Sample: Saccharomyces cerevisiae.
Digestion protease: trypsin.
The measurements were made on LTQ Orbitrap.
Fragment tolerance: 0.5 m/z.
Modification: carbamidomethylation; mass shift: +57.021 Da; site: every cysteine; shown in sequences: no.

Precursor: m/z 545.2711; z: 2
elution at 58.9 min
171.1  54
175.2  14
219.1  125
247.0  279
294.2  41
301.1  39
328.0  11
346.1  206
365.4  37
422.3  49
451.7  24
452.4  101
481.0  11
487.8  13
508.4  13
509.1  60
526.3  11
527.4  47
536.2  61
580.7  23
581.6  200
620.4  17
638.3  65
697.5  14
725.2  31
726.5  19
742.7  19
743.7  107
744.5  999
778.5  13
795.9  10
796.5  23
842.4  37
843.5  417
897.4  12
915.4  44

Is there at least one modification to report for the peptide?
Yes. Reportable: a heavy SILAC label on R9.

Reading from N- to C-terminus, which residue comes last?
Residue: arginine (R).

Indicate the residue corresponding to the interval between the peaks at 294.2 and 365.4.
That is a gap of 71.2, so it matches alanine (A) (residue mass 71.0).

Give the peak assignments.
m/z 219.1: a2
m/z 247.0: b2
m/z 294.2: y2
m/z 346.1: b3
m/z 365.4: y3
m/z 422.3: y7^2
m/z 452.4: y4
m/z 509.1: b4
m/z 536.2: precursor-H2O^2
m/z 581.6: y5
m/z 638.3: b5
m/z 725.2: b6
m/z 744.5: y6
m/z 796.5: b7
m/z 843.5: y7

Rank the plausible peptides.
* DMVYESALR(+6) - 0.99

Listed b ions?
b2, b3, b4, b5, b6 and b7.

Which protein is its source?
Phosphatidyl-N-methylethanolamine N-methyltransferase (OPI3, P05375), residues 76 to 84.

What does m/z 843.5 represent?
Assignment for m/z 843.5: y7, i.e. the last 7 residues (VYESALR), charge 1+.